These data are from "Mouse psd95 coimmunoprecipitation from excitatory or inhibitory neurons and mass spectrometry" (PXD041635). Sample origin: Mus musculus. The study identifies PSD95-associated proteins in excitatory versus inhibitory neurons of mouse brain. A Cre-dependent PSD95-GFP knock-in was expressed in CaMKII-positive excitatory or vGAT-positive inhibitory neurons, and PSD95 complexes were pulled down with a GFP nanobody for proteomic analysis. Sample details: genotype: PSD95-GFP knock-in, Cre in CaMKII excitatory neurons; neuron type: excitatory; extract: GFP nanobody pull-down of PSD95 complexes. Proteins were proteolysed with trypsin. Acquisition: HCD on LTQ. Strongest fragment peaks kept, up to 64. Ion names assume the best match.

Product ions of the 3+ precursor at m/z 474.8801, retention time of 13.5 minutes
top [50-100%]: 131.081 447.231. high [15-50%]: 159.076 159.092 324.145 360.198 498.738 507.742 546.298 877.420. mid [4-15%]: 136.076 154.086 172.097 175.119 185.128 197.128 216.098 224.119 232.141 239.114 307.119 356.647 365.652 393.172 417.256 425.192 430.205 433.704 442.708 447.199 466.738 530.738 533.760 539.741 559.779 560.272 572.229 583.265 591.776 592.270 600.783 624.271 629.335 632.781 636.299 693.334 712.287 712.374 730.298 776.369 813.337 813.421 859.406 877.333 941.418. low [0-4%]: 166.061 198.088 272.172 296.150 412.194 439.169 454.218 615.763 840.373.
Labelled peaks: 175.12 = y1 | 232.14 = y2 | 360.20 = y3 | 447.23 = y4 | 224.12 = y4 2+ | 546.30 = y5 | 693.33 = y6 | 840.37 = y7 | 941.42 = y8 | 539.74 = y9 2+ | 632.78 = y10 2+ | 159.08 = b2 | 583.27 = b5 | 730.30 = b6 | 365.65 = b6 2+ | 877.33 = b7 | 439.17 = b7 2+ | 430.21 = y4-NH3 | 629.34 = y6-CH4SO | 776.37 = y7-CH4SO | 877.42 = y8-CH4SO | 507.74 = y9-CH4SO 2+ | 530.74 = y9-H2O 2+ | 600.78 = y10-CH4SO 2+ | 624.27 = y10-NH3 2+ | 712.29 = b6-H2O | 356.65 = b6-H2O 2+ | 813.34 = b7-CH4SO | 131.08 = a2 | 198.09 = internal-SQ-H2O | 216.10 = internal-SQ | 239.11 = internal-HT | 296.15 = internal-WH-CO | 324.15 = internal-WH | 425.19 = internal-WHT | 572.23 = internal-WHTM[Oxidation] | 159.09 = immonium W
Match: SAWHTM[Oxidation]M[Oxidation]VSQGR
Match confidence: secure, 99%
Mods: oxidation on M6 and oxidation on M7 | Calculated monoisotopic mass: 1421.6180 Da | Bonds covered: 10 of 11 | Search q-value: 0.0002 | Protein match: Disks large-associated protein 3 (Dlgap3, Q6PFD5) | Species: Mus musculus | Residues the ladder does not order: S1-A2